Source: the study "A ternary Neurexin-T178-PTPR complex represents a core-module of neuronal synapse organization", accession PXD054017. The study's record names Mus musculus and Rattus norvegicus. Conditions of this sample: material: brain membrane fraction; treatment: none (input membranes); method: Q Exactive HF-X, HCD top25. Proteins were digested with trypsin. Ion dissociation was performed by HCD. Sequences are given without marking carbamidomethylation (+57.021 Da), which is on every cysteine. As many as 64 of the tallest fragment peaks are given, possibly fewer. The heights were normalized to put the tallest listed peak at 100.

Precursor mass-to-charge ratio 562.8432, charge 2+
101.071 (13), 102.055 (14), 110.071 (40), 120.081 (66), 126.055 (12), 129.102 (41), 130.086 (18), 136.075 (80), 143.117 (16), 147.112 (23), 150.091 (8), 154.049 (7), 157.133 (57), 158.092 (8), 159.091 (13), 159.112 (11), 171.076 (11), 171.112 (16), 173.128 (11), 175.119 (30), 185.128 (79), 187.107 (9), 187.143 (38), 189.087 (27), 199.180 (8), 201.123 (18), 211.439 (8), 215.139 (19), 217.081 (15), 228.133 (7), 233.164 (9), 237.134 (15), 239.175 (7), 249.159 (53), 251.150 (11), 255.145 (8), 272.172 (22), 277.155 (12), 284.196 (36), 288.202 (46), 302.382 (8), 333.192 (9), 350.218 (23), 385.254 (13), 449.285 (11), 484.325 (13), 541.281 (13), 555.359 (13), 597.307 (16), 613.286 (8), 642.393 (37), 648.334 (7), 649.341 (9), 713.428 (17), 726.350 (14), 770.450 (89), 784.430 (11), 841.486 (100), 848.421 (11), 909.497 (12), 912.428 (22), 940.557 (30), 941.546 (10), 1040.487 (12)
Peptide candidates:
#1 ALVAGASAVLPR	99%
Mods: none
Elemental formula: C50H89N15O14
Precursor mass error: +0.4 ppm
Share of listed intensity explained: 39%
Cleavages seen: 10 of 11
Observed mass: 1123.672 Da
Assigned peaks: [(157.133, "a2"), (158.092, "y1-NH3"), (175.119, "y1"), (185.128, "b2"), (228.133, "int(VAG)"), (255.145, "y2-NH3"), (272.172, "y2"), (284.196, "b3"), (385.254, "y3"), (484.325, "y4"), (555.359, "y5"), (642.393, "y6"), (713.428, "y7"), (770.450, "y8"), (841.486, "y9"), (940.557, "y10"), (941.546, "y10 iso1")]